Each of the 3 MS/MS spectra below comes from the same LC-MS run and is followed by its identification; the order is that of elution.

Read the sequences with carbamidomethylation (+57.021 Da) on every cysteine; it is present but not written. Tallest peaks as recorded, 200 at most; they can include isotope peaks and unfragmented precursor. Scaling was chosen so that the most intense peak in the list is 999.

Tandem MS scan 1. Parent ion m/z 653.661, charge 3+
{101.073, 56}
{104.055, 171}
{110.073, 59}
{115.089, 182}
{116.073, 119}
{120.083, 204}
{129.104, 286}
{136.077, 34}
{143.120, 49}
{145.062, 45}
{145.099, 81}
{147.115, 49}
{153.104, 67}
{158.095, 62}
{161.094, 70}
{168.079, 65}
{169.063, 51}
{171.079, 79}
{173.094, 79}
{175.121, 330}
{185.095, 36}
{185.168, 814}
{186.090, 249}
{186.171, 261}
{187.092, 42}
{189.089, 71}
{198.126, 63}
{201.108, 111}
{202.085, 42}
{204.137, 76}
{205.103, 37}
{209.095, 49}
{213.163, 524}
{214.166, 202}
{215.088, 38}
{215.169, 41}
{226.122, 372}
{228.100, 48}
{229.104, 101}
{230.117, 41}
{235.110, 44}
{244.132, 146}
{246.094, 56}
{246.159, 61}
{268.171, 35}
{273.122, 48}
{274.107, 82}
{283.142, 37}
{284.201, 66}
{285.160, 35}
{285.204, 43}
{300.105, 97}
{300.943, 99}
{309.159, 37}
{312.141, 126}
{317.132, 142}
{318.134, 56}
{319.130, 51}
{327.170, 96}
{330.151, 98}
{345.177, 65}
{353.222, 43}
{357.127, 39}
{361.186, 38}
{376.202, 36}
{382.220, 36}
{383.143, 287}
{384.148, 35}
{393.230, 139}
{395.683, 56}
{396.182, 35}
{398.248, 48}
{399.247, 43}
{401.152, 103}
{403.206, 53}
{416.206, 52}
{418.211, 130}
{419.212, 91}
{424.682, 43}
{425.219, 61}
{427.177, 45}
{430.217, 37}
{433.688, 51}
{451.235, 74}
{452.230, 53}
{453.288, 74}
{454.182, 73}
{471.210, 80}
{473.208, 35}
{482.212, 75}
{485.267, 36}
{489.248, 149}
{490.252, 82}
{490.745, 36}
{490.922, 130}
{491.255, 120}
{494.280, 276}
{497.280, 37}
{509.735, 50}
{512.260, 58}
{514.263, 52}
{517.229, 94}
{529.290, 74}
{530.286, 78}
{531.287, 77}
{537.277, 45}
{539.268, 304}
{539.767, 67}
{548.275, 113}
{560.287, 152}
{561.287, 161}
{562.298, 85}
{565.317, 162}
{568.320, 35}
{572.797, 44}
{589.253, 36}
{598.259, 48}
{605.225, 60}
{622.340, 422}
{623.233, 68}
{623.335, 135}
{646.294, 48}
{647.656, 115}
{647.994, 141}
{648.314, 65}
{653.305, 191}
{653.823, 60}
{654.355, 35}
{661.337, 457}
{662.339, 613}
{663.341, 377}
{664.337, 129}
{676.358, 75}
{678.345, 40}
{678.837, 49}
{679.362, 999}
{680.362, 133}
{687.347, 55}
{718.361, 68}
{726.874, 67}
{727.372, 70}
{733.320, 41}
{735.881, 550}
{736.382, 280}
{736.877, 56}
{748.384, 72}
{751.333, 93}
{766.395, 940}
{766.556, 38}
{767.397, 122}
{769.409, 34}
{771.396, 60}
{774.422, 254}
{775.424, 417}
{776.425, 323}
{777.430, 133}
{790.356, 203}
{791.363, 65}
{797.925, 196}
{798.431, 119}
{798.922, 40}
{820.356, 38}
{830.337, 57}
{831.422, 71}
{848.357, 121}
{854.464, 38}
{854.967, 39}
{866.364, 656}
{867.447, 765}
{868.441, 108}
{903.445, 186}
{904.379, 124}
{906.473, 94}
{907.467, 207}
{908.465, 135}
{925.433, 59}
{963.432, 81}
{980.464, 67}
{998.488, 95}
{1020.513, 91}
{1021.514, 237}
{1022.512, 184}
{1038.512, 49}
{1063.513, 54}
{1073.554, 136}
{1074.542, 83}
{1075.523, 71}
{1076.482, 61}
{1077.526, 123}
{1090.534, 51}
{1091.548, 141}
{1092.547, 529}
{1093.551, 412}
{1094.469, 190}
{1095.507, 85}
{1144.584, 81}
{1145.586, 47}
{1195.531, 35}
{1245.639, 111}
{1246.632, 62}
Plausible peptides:
#1 QGMTAPQTAGIIHSDFER: almost certain
Elemental formula: C83H131N25O28S | Monoisotopic mass: 1957.9316 Da | Bond coverage: 12 of 17 | Protein match: Ribosome-binding ATPase YchF (ychF, A0A2R8A441) | Location: 300-317 | Order not shown by the fragments: Q1-G2, G10-I11, H13-D15, F16-E17
Fragment ions: 101.073 a1, 104.055 M immonium, 110.073 H immonium, 120.083 F immonium, 158.095 a2, 168.079 b2-H2O, 169.063 b2-NH3, 175.121 y1, 186.090 b2, 187.092 b2 isotope, 226.122 y3 2+, 300.105 b3-NH3, 317.132 b3, 318.134 b3 isotope, 395.683 y6 2+, 396.182 y6 2+ isotope, 401.152 b4-NH3, 451.235 y3, 452.230 y7 2+, 471.210 b5-H2O, 537.277 y9 2+, 572.797 y10 2+, 647.656 precursor-H2O 3+, 647.994 precursor-H2O 3+ isotope, 678.345 y12-H2O 2+, 678.837 y12-NH3 2+, 687.347 y12 2+, 726.874 y13-H2O 2+, 727.372 y13-NH3 2+, 735.881 y13 2+, 736.382 y13 2+ isotope, 736.877 y13 2+ 2nd isotope, 771.396 y14 2+, 790.356 y6, 791.363 y6 isotope, 903.445 y7, 925.433 b10-H2O, 1038.512 b11-H2O, 1073.554 y9, 1144.584 y10, 1145.586 y10 isotope, 1245.639 y11, 1246.632 y11 isotope
Likely also present: DKTGDFSDPMTSGGATFAR [z=3] - 244.132 b2, 246.159 y2, 393.230 y3, 494.280 y4, 517.229 b5, 565.317 y5, 622.340 y6, 679.362 y7, 751.333 b7, 766.395 y8, 866.364 b8, 867.447 y9, 998.488 y10, 1094.469 b10

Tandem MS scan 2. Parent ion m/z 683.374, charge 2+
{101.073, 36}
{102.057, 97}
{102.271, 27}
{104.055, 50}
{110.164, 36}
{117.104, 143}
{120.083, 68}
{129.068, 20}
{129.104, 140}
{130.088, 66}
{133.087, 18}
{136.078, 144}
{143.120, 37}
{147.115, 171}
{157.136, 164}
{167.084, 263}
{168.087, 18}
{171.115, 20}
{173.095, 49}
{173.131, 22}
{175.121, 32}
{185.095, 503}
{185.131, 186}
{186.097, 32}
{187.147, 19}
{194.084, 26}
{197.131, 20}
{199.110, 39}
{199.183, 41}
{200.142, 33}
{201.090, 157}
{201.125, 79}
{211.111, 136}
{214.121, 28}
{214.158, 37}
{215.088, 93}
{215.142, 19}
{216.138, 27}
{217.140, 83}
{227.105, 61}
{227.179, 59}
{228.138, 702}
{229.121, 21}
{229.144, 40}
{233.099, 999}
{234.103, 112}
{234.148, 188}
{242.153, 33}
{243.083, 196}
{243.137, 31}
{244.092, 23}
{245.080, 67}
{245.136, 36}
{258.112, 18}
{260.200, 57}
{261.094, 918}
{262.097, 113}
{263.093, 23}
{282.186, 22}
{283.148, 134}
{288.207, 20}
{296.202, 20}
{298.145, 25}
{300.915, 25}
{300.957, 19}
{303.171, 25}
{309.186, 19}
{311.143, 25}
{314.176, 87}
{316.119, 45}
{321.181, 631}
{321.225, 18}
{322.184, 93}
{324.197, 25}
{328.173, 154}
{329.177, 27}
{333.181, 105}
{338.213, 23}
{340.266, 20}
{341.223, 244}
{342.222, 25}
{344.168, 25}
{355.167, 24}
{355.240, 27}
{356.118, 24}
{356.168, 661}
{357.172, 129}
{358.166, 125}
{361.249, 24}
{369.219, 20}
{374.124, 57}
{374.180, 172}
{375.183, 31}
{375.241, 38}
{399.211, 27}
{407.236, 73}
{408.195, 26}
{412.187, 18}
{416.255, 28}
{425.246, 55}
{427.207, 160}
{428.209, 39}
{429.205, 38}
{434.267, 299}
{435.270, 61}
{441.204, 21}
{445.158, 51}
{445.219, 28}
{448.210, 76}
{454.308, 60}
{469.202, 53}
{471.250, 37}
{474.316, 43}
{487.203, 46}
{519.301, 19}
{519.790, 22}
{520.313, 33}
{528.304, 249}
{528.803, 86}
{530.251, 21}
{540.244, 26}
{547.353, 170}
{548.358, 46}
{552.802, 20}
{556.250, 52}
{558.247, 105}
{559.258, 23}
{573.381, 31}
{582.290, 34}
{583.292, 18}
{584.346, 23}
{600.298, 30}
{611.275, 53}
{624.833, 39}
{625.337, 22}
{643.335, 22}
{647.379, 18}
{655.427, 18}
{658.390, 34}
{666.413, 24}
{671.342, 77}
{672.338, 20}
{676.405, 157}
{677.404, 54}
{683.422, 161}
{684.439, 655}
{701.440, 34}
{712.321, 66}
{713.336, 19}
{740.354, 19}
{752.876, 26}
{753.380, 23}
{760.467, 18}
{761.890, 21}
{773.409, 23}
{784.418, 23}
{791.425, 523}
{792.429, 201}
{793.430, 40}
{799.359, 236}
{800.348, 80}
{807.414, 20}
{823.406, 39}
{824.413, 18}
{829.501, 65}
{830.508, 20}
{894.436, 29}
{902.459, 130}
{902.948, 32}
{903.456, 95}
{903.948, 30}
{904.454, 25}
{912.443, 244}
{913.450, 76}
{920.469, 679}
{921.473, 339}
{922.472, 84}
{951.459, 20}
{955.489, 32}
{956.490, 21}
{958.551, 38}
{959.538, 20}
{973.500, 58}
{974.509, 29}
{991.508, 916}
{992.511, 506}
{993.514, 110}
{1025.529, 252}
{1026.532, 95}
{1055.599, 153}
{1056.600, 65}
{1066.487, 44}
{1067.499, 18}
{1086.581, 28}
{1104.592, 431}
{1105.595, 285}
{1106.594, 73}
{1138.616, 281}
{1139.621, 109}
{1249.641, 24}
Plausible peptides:
#1 YFPEQQVVSLR: highly likely
Elemental formula: C63H96N16O18 | Monoisotopic mass: 1364.7089 Da | Bond coverage: 8 of 10 | Protein match: MerR family transcriptional regulator (MX635_09650, A0AAW8RAG5) | Location: 122-132 | Order not shown by the fragments: Y1-F2
Fragment ions: 101.073 Q immonium, 102.057 E immonium, 120.083 F immonium, 136.078 Y immonium, 175.121 y1, 283.148 a2, 288.207 y2, 311.143 b2, 342.222 y6-H2O 2+, 375.241 y3, 408.195 b3, 519.301 y9-H2O 2+, 519.790 y9-NH3 2+, 528.304 y9 2+, 528.803 y9 2+ isotope, 573.381 y5, 701.440 y6, 829.501 y7, 830.508 y7 isotope, 958.551 y8, 973.500 b8-H2O, 974.509 b8-H2O isotope, 991.508 b8, 992.511 b8 isotope, 993.514 b8 2nd isotope, 1055.599 y9, 1056.600 y9 isotope

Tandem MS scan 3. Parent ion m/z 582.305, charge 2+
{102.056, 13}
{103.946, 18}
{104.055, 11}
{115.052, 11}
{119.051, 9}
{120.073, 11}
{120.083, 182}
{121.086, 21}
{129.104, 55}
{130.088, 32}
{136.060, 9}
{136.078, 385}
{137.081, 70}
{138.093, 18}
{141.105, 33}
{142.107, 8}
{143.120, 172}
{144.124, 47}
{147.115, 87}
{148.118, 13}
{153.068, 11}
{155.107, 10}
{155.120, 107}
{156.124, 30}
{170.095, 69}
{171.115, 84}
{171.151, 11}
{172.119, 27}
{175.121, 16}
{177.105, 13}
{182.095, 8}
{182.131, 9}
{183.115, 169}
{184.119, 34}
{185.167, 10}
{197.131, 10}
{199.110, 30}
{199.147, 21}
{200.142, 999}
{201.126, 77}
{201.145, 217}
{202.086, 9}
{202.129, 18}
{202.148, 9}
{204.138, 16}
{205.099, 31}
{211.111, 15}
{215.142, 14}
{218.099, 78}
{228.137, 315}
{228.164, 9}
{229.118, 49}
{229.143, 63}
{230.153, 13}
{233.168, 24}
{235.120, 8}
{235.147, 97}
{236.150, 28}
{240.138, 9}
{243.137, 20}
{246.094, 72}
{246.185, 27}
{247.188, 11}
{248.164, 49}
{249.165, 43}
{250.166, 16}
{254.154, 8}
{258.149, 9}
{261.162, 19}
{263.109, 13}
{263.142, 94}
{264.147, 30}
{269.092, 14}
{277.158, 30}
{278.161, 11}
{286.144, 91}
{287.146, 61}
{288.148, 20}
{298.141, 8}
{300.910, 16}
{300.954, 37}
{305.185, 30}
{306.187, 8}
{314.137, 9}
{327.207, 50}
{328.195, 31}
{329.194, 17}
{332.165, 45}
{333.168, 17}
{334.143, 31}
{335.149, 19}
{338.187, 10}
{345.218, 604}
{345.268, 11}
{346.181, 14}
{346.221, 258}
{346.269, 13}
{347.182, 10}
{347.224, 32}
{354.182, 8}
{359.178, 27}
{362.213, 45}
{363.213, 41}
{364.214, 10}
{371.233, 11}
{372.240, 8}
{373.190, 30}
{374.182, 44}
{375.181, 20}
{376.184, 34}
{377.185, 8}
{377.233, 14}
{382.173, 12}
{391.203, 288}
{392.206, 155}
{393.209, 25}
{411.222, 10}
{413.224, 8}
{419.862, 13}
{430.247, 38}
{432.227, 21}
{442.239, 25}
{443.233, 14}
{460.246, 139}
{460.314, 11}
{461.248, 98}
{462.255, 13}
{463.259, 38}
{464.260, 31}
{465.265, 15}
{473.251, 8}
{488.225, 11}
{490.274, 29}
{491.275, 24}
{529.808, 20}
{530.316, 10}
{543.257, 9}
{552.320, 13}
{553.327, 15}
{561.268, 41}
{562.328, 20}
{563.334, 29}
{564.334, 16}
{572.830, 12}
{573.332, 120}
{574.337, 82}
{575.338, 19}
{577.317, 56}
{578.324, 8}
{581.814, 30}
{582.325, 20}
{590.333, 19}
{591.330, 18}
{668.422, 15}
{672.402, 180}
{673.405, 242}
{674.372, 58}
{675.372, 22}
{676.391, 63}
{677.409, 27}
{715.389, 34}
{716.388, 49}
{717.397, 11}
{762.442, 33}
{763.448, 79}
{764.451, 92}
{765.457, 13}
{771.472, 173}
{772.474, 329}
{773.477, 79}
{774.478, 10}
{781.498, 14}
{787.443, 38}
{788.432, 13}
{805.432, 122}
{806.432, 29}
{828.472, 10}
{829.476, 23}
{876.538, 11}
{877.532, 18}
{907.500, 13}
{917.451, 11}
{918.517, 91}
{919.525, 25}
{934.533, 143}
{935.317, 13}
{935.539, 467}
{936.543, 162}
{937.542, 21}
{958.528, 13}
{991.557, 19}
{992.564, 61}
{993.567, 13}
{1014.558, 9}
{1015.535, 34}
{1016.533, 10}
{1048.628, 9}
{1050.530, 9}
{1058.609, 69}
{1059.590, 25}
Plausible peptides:
#1 NMIEVFGPTR: highly likely
Elemental formula: C51H82N14O15S | Monoisotopic mass: 1162.5805 Da | Bond coverage: 6 of 9 | Protein match: Ribosomal RNA small subunit methyltransferase I (rsmI, A0AAW8R5R4) | Location: 183-192 | Order not shown by the fragments: N1-M2, G7-T9
Fragment ions: 102.056 E immonium, 104.055 M immonium, 120.083 F immonium, 121.086 F immonium isotope, 175.121 y1, 218.099 a2, 246.094 b2, 359.178 b3, 413.224 y4-NH3, 430.247 y4, 488.225 b4, 577.317 y5, 578.324 y5 isotope, 676.391 y6, 805.432 y7, 806.432 y7 isotope, 918.517 y8, 919.525 y8 isotope
Likely also present: NLYVVIDPTK [z=2] - 147.115 y1, 228.137 b2, 248.164 y2, 345.218 y3, 391.203 b3, 460.246 y4, 490.274 b4, 573.332 y5, 672.402 y6, 771.472 y7, 934.533 y8

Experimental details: Recorded for this sample: material: bacterial cells; medium: meat simulation medium; time: exponential growth phase. Digestion protease: trypsin. Note that the data were acquired on Q Exactive HF-X with HCD fragmentation.